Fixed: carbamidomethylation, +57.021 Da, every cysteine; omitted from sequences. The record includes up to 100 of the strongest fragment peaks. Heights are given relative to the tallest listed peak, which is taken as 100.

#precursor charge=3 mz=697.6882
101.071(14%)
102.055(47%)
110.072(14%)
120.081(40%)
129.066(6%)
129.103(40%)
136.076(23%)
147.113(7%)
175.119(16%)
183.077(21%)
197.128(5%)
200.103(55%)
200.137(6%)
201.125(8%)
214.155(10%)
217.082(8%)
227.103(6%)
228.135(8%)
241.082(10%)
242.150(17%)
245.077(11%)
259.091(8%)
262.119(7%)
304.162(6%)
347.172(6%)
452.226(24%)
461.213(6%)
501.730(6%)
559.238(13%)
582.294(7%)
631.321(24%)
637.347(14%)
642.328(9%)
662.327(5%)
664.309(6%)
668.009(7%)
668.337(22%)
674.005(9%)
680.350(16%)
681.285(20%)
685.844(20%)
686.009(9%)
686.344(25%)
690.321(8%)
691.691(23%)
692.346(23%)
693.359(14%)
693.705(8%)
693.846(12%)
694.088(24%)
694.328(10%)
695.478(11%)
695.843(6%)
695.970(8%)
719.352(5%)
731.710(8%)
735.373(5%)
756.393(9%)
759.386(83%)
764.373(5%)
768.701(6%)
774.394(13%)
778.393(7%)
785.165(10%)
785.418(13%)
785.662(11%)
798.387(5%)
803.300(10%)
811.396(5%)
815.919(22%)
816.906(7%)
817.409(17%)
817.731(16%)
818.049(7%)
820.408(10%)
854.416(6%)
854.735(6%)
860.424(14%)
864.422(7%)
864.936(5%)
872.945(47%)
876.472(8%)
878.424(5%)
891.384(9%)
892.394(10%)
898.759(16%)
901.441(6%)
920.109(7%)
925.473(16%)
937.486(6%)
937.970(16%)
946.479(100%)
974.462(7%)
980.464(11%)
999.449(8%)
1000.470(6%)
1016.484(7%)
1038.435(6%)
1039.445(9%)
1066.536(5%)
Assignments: 175.119 is y(1) +R | 452.226 is y(4) +GYG | 999.449 is y(9) | 642.328 is y(11)²⁺ +KR | 685.844 is y(12)²⁺ +S | 759.386 is y(13)²⁺ +F | 815.919 is y(14)²⁺ +I | 872.945 is y(15)²⁺ +N | 582.294 is y(15)³⁺ | 946.479 is y(16)²⁺ +F | 631.321 is y(16)³⁺ | 674.005 is y(17)³⁺ +Q | 200.103 is b(2) +AQ | 347.172 is b(3) +F | 461.213 is b(4) +N | 820.408 is b(14)²⁺ | 864.422 is y(15)-NH3²⁺ | 937.970 is y(16)-NH3²⁺ | 183.077 is b(2)-NH3 | 637.347 is b(11)-NH3²⁺ | 691.691 is prec-H2O³⁺ | 101.071 is Q immonium | 120.081 is F immonium | 136.076 is Y immonium | 686.344 is y(12)²⁺ 13C
ID: AQFNIFSKRPTFSN(+0.98)GYGR (0.95)
PTMs: deamidation on N14; Molecular formula: C95H139N27O27; Share of listed intensity explained: 45%; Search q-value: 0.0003

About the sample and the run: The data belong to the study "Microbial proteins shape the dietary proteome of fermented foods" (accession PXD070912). Conditions of this sample: material: tempeh; extract: SDS lysate, S-Trap tryptic peptides. Proteins were cut into peptides with trypsin. Instrument used: Orbitrap Exploris 480. Fragmentation used: HCD.